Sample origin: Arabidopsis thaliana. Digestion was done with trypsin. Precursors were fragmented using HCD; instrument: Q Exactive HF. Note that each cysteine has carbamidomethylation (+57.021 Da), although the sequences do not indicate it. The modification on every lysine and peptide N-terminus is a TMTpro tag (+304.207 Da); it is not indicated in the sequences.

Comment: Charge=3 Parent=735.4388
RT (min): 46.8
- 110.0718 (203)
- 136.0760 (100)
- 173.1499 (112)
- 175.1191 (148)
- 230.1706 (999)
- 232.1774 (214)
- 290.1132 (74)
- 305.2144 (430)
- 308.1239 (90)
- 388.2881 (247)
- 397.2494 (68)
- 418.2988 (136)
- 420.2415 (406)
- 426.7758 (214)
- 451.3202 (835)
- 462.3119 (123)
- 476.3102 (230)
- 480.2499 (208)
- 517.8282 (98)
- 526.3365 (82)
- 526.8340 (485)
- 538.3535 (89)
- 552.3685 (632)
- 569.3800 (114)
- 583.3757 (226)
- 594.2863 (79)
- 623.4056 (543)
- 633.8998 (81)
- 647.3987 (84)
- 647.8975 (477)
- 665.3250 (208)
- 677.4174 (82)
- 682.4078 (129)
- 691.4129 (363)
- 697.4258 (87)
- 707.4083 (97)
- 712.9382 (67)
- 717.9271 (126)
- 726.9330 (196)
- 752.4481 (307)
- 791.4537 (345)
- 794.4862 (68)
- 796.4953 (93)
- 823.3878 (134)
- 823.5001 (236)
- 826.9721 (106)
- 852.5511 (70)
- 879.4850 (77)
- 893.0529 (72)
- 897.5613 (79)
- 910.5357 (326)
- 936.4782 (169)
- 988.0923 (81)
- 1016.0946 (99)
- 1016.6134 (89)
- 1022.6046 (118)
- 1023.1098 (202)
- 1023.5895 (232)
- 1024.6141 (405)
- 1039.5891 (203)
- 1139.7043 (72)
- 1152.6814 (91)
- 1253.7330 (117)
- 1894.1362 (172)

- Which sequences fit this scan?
  DKVTIESAEATK
P(correct): 0.99

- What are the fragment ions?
  y1 451.3202
y2 552.3685
y3 623.4056
b4^2 526.8340
b6^2 647.8975
intact tag 305.2144
b1 420.2415
b7^2 691.4129
b9^2 791.4537
y4 752.4481
b3^2 476.3102
b5^2 583.3757
b2^2 426.7758
b8^2 726.9330
b7-H2O^2 682.4078
b8-H2O^2 717.9271
b10^2 826.9721
b4-H2O^2 517.8282
b2 852.5511

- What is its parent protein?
  Cytosolic isocitrate dehydrogenase [NADP] (CICDH, Q9SRZ6), residues 56 to 67.

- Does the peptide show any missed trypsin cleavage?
  Total missed: 1 (after K2).

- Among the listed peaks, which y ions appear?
  y1, y2, y3 and y4.